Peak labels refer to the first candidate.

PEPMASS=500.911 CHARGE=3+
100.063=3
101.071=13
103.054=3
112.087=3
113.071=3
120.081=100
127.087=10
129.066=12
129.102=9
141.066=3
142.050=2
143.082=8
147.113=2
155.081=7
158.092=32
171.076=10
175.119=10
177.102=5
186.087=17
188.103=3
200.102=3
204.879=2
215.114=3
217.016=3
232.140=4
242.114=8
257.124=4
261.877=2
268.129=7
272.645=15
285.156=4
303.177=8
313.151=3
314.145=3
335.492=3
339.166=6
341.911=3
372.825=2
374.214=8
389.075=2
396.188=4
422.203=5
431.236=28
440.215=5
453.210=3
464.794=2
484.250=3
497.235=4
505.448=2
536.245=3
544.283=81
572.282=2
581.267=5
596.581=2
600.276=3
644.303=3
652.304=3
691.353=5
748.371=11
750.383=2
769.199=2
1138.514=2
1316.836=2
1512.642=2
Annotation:
120.081 imm(F)
544.283 y6
158.092 y1-NH3
431.236 y5
186.087 QG internal
272.645 y6 2+
101.071 a2
129.066 b2
748.371 y8
175.119 y1
171.076 P(ox)G internal
127.087 GP-CO internal
242.114 P(ox)GA internal
303.177 y3
143.082 AA internal
374.214 y4
268.129 GPP(ox) internal
155.081 GP internal
339.166 PP(ox)GA internal
581.267 b7
691.353 y7
440.215 PP(ox)GAT internal
497.235 PP(ox)GATG internal
257.124 b3
232.140 y2
396.188 QGPP(ox) internal
314.145 b4
215.114 y2-NH3
200.102 AQ internal
112.087 imm(R-NH3)
652.304 b8
313.151 P(ox)GAA internal
Putative IDs:
1. GAQGPP(ox)GATGFP(ox)GAAGR (prob. 0.70)
2. another sequence or form (prob. 0.30)
Observed mass: 1499.711 Da

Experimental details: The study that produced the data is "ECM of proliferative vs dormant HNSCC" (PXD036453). Species in the dataset: Homo sapiens and Mus musculus. Enzyme: trypsin. Acquisition was done on LTQ Orbitrap Velos.